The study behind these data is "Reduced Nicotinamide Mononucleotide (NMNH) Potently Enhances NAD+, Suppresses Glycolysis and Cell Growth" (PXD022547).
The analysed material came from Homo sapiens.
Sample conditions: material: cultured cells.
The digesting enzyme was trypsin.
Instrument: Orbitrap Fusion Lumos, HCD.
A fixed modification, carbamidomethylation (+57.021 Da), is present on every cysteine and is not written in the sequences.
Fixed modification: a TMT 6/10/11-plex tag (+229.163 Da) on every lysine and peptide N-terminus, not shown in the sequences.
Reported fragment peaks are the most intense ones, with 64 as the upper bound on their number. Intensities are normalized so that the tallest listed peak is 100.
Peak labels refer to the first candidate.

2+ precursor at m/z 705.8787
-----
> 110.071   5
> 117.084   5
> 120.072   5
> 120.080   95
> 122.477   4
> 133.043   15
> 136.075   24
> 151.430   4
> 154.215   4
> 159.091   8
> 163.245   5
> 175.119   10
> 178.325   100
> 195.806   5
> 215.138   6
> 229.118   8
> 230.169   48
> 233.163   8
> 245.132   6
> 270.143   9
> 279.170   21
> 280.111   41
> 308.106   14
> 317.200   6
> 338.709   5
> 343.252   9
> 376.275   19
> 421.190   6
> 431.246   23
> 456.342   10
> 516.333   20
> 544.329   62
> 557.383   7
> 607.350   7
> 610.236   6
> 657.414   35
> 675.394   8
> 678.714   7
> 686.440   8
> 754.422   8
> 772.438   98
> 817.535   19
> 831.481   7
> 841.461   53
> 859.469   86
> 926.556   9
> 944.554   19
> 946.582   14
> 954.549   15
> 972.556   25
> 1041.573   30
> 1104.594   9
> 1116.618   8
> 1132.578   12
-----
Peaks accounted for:
279.170	y2
317.200	b1
431.246	b2
544.329	b3
657.414	b4
772.438	b5
859.469	b6
972.556	b7
1132.578	b8
421.190	y3-H2O
754.422	b5-H2O
841.461	b6-H2O
954.549	b7-H2O
516.333	a3
831.481	a6
1104.594	a8
229.118	internal LD
280.111	internal CF-CO
308.106	internal CF
120.080	immonium F
133.043	immonium C(cam)
230.169	intact tag
Candidate sequences:
1. SNILDSICFL 0.99
PTMs: only the fixed ones | Formula: C60[13C]4H104N13[15N]O19S | Calculated monoisotopic mass: 1409.7427 Da | Precursor mass error: +0.1 ppm | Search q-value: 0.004 | Stretches of unproven order: F9-L10